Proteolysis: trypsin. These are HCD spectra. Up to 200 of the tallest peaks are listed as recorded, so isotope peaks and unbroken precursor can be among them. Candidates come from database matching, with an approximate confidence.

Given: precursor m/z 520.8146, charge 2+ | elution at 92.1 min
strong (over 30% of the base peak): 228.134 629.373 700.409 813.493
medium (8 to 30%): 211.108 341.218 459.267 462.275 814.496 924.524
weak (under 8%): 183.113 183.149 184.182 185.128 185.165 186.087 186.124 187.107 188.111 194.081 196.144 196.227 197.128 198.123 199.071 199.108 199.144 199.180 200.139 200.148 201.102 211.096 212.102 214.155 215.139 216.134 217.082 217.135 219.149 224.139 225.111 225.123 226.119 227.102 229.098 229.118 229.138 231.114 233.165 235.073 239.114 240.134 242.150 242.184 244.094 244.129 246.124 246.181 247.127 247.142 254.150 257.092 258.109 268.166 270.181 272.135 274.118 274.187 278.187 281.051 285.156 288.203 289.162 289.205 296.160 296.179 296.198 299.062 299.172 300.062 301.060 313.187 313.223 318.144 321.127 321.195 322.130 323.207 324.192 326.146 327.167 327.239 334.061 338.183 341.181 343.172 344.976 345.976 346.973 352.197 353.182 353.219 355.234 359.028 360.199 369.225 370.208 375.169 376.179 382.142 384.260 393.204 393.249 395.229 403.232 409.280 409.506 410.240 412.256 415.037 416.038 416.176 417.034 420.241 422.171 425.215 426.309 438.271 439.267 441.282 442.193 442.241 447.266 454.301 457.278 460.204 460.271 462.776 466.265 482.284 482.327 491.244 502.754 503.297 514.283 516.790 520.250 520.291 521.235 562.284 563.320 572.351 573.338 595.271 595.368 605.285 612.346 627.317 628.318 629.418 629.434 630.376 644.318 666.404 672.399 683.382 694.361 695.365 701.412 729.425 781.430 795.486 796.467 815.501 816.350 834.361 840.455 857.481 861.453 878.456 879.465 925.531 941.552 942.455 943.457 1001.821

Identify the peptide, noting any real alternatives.
VQLAGIVANR
Match confidence: firm

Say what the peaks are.
internal-LA 185.128, internal-AN 186.087, a2 200.139, b2-NH3 211.108, internal-QL-CO 214.155, b2 228.134, b2 iso1 229.138, internal-QL 242.150, internal-GIV 270.181, y2-NH3 272.135, internal-VAN 285.156, y2 289.162, internal-QLA 313.187, a3 313.223, b3-H2O 323.207, b3-NH3 324.192, b3 341.218, y3-NH3 343.172, internal-LAGI 355.234, y3 360.199, internal-QLAG 370.208, a4 384.260, b4-NH3 395.229, b4 412.256, y4-NH3 442.241, y4 459.267, y4 iso1 460.271, y5 572.351, y6-NH3 612.346, y6 629.373, y6 iso1 630.376, y7-NH3 683.382, y7 700.409, y7 iso1 701.412, y8-NH3 796.467, y8 813.493, y8 iso1 814.496, y8 iso2 815.501, y9-NH3 924.524, y9-NH3 iso1 925.531, y9 941.552

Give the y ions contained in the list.
y2, y3, y4, y5, y6, y7, y8 and y9.

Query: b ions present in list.
b2, b3 and b4.